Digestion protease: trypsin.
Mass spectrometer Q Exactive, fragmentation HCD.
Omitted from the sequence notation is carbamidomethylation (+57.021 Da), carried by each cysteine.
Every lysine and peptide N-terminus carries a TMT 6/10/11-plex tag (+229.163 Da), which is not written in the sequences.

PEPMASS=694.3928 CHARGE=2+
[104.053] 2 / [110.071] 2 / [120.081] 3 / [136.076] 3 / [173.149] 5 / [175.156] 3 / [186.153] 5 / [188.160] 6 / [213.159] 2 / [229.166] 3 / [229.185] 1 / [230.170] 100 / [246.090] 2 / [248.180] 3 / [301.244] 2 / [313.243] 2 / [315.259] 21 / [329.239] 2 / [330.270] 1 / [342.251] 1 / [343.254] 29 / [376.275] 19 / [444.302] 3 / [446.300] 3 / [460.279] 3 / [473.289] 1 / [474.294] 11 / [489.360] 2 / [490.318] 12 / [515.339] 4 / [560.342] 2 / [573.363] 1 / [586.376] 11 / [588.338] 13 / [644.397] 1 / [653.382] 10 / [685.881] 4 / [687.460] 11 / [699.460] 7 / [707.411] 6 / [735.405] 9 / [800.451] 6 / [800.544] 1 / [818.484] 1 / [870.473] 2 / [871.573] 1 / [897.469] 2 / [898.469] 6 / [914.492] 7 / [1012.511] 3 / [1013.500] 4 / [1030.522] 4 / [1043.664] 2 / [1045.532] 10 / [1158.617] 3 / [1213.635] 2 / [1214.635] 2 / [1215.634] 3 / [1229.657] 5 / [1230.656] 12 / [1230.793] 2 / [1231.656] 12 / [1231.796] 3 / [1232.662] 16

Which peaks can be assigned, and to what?
376.275 = y1 +K, 490.318 = y2 +N, 653.382 = y3 +Y, 800.451 = y4 +F, 914.492 = y5 +N, 1045.532 = y6 +M, 343.254 = b1 +L, 474.294 = b2 +M, 588.338 = b3 +N, 735.405 = b4 +F, 898.469 = b5 +Y, 1012.511 = b6 +N, 473.289 = y2-NH3, 897.469 = y5-NH3, 315.259 = a1, 446.300 = a2, 560.342 = a3, 707.411 = a4, 870.473 = a5, 685.881 = parent-NH3²⁺, 104.053 = Imm-M, 120.081 = Imm-F, 136.076 = Imm-Y, 230.170 = tag ion

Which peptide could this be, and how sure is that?
* LMNFYNK - 0.99
Further peaks fit a co-eluting peptide: ITAALPTIK, 2+, precursor 693.46. Ions: 444.302 = b2, 489.360 = y2, 515.339 = b3, 586.376 = b4, 687.460 = y4, 699.460 = b5, 800.544 = y5, 1043.664 = y8